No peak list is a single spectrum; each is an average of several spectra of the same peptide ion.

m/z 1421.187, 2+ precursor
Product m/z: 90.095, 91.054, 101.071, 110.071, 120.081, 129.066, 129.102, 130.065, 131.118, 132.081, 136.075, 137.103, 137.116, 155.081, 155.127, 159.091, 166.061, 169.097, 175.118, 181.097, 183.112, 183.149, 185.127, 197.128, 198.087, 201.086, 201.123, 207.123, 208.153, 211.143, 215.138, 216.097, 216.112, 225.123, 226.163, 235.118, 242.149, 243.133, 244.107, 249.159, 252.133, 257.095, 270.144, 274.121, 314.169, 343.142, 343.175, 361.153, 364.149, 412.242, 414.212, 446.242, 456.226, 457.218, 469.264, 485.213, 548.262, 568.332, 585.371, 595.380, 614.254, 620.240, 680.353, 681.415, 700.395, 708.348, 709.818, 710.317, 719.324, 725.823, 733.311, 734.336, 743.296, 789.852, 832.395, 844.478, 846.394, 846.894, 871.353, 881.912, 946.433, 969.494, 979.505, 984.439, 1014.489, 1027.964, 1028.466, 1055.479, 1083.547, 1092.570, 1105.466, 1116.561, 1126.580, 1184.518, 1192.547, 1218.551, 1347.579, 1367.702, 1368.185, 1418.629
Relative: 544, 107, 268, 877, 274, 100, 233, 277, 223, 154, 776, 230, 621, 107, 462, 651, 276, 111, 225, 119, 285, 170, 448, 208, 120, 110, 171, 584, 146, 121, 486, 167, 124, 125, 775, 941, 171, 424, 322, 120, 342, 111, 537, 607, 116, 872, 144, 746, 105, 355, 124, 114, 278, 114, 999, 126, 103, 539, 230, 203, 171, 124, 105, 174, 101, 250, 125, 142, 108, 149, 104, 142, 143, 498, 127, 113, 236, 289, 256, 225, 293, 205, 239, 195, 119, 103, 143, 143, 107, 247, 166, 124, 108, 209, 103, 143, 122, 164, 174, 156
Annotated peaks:
101.071 → immonium Q
110.071 → immonium H
136.075 → immonium Y
159.091 → immonium W
274.121 → b2
343.142 → b3-H2O
343.175 → VGW internal
361.153 → b3
414.212 → VGWA internal
456.226 → b4-H2O
485.213 → HPSY internal
614.254 → PSYHE internal
680.353 → a6
708.348 → b6
719.324 → PHPSYH internal
725.823 → b12 2+
743.296 → PSYHEE internal
789.852 → b13 2+
846.394 → b14 2+
846.894 → b14 2+ isotope
881.912 → b15 2+
1192.547 → b10
Proposed peptide: [Carbamidomethyl]-ICSIPHPSYHEEQLAE[Carbamidomethyl]YIVGWAK[Carbamidomethyl], leaning, 75%

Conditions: The specimen is from Escherichia coli. Fragmentation: HCD.